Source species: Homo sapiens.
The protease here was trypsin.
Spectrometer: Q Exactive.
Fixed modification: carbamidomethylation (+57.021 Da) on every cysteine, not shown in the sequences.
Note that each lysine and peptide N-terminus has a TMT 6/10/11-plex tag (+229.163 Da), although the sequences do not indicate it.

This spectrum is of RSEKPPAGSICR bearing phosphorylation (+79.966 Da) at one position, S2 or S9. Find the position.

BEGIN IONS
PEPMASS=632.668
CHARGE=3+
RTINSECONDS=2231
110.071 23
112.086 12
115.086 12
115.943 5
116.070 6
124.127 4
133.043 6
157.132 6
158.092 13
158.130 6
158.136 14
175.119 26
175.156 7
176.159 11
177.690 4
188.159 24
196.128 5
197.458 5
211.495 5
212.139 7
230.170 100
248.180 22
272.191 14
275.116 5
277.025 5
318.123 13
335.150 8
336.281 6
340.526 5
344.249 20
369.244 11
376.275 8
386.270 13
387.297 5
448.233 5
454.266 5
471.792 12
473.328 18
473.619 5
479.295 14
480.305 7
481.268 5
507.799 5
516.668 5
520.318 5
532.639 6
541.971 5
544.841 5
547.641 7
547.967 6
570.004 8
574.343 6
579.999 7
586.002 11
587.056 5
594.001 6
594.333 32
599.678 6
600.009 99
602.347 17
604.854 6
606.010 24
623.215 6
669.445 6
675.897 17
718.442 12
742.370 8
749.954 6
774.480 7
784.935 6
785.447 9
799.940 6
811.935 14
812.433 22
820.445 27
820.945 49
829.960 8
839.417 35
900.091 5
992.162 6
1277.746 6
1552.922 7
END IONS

Assigned site S9: RSEKPPAGS(+79.97)ICR. Modification at S9 explains b4++ at 480.305 and b3 at 602.347; modification at S2 does not.

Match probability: 99%
Identified fragments: 175.119 [y1 +R], 335.150 [y2 +C], 448.233 [y3 +I], 386.270 [b1 +R], 602.347 [b3 +SE], 480.305 [b4++ +K], 158.092 [y1-NH3], 318.123 [y2-NH3], 742.370 [y7-H3PO4], 839.417 [y8-H3PO4], 471.792 [b4-NH3++], 520.318 [b5-NH3++], 675.897 [b9-H3PO4++], 600.009 [prec-H3PO4+++], 112.086 [R-NH3 immonium], 133.043 [C(cam) immonium], 230.170 [whole tag]